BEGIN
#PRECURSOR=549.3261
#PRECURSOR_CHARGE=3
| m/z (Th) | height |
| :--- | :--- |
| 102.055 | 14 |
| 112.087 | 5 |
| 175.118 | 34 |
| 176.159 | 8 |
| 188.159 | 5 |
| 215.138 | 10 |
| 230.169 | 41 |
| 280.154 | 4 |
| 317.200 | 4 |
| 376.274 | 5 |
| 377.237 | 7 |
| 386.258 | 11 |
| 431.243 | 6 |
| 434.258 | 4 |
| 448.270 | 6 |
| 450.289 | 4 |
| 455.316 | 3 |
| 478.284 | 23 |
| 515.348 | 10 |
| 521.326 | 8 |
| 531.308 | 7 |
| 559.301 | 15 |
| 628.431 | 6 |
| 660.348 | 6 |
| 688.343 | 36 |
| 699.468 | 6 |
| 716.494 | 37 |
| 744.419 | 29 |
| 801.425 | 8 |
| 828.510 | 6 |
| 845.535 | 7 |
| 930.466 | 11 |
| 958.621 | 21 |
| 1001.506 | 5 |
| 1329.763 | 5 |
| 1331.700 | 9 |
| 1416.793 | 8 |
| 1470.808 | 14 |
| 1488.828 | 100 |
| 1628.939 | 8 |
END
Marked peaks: 102.06 -> imm(E); 112.09 -> imm(R-NH3); 175.12 -> y1; 230.17 -> whole tag; 317.20 -> b1; 431.24 -> b2; 515.35 -> y2-NH3; 531.31 -> a3; 559.30 -> b3; 628.43 -> y3-NH3; 660.35 -> a4; 688.34 -> b4; 699.47 -> y4-NH3; 716.49 -> y4; 801.43 -> b5; 828.51 -> y5-NH3; 845.54 -> y5; 930.47 -> b6; 958.62 -> y6; 1001.51 -> b7; 1329.76 -> y9
Candidate peptides:
1) [TMT6plex]-SNQEIEAIK[TMT6plex]R 99%
Calculated monoisotopic mass: 1644.9565 Da
Intensity explained: 52%
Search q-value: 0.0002
Source protein: Annexin (NEMVEDRAFT_v1g195888, A7T6G0)

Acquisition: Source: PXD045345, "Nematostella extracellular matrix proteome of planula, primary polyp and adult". The sample is from Nematostella vectensis. Experimental condition: material: decellularized mesoglea (extracellular matrix). Protease for the digest: trypsin. Acquisition was done on Q Exactive.